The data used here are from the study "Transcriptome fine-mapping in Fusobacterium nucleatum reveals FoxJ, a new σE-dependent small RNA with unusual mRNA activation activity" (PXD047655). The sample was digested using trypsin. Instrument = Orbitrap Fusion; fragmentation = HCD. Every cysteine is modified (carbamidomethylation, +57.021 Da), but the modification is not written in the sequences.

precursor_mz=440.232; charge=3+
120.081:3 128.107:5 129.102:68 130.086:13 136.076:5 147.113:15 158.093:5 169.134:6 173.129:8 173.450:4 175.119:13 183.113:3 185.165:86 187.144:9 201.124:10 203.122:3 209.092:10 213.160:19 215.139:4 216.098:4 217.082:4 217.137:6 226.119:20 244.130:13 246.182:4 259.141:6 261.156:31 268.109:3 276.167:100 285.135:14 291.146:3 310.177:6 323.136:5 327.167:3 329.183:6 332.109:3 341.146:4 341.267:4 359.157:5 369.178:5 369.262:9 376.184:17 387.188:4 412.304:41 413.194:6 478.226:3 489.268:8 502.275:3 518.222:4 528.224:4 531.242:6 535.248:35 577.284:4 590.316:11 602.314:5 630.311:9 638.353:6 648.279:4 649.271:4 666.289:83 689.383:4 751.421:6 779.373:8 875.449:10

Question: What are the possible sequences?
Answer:
1) VTDKGEVTIN[+0.9840]NK - 0.95

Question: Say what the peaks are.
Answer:
ion	m/z
y1-H2O	129.102
y1-NH3	130.086
y1	147.113
a2	173.129
b2-H2O	183.113
b2	201.124
y2-NH3	244.130
y2	261.156
y3-NH3	359.157
y3	376.184
y4	489.268
y9++	502.275
y5	590.316
a6	602.314
b6	630.311
y6	689.383
y8	875.449

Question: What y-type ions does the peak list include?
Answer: y1, y2, y3, y4, y5, y6, y8 and y9.

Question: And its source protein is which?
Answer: Outer membrane autotransporter barrel domain protein (HMPREF0397_1639, D5REK4), residues 2976 to 2987.

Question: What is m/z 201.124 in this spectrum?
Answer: At m/z 201.124 the ion is b2, which denotes the first 2 residues (VT), charge 1+.